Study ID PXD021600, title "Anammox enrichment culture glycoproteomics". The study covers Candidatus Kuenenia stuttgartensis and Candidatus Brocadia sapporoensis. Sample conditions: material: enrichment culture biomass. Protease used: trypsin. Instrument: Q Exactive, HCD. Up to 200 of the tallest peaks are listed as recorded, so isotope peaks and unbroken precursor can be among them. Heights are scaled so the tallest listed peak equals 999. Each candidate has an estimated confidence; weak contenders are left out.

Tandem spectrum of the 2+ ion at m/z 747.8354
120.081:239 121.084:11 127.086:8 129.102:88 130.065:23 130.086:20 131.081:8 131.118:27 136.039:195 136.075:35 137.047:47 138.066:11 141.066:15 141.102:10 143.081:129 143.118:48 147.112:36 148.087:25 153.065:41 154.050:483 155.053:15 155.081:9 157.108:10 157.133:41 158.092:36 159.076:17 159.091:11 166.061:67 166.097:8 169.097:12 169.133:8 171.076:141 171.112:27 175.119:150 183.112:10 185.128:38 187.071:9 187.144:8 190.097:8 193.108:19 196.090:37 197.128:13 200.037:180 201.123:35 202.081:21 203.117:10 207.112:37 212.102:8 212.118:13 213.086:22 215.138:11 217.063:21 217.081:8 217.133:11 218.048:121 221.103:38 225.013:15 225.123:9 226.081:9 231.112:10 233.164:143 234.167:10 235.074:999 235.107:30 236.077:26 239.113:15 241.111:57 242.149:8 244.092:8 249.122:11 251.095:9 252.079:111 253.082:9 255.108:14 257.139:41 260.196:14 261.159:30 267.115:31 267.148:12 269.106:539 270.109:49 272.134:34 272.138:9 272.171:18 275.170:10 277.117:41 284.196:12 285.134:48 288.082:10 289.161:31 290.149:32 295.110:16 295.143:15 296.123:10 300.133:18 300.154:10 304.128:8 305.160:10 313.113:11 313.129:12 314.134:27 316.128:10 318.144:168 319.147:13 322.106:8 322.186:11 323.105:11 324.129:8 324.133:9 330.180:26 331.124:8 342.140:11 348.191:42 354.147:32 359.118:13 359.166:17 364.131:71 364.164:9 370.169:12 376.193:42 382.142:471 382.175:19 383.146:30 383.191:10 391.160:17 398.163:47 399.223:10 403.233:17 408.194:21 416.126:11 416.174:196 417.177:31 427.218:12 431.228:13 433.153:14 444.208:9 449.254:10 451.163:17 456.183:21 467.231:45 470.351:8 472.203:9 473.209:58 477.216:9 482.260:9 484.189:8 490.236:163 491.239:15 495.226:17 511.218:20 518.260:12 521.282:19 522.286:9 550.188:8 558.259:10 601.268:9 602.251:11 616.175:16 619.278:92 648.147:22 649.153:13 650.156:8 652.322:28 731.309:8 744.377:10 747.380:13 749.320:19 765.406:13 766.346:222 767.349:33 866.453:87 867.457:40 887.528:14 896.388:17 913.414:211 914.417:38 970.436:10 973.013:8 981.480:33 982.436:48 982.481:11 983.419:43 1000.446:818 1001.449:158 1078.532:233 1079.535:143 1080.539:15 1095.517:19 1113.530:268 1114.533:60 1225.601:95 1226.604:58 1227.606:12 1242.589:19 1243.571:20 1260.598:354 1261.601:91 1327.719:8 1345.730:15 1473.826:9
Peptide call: SM[+15.9949]FISFFENSNR - 0.99
PTMs: oxidation on M2
Theoretical neutral mass: 1493.6609 Da
Mass error: -3.1 ppm
Explained intensity: 56%
Cleavages seen: 10 of 11
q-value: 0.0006
Fragment annotation: 120.08 Imm-F, 121.08 Imm-F M+1, 157.11 y1-H2O+, 158.09 y1-NH3+, 171.08 b2-CH4SO+, 175.12 y1+, 183.11 int. IS-H2O, 201.12 int. IS, 202.08 int. NS, 207.11 int. SF-CO, 217.06 b2-H2O+, 226.08 int. EN-H2O, 233.16 int. FI-CO, 234.17 int. FI-CO M+1, 235.07 b2+, 235.11 int. SF, 236.08 b2+ M+1, 244.09 int. EN, 249.12 int. FE-CO, 261.16 int. FI, 267.12 int. M[+15.9949]F-CO, 267.15 int. FF-CO, 272.13 y2-NH3+, 277.12 int. FE, 289.16 y2+, 295.11 int. M[+15.9949]F, 295.14 int. FF, 313.11 int. ENS-H2O, 318.14 b3-CH4SO+, 319.15 b3-CH4SO+ M+1, 330.18 int. FIS-H2O, 331.12 int. ENS, 348.19 int. FIS, 354.15 a3+, 359.17 y3-NH3+, 364.13 b3-H2O+, 364.16 int. SFF-H2O, 376.19 y3+, 382.14 b3+, 382.18 int. SFF, 383.15 b3+ M+1, 391.16 int. FEN, 408.19 int. M[+15.9949]FI, 431.23 b4-CH4SO+, 467.23 a4+, 473.21 y4-NH3+, 477.22 b4-H2O+, 490.24 y4+, 491.24 y4+ M+1, 495.23 b4+, 511.22 int. SFFE, 518.26 b5-CH4SO+, 601.27 y5-H2O+, 602.25 y5-NH3+, 619.28 y5+, 766.35 y6+, 767.35 y6+ M+1, 896.39 y7-NH3+, 913.41 y7+, 914.42 y7+ M+1, 982.44 y8-H2O+, 983.42 y8-NH3+, 1000.45 y8+, 1001.45 y8+ M+1, 1095.52 y9-H2O+, 1113.53 y9+, 1114.53 y9+ M+1, 1242.59 y10-H2O+, 1243.57 y10-NH3+, 1260.60 y10+, 1261.60 y10+ M+1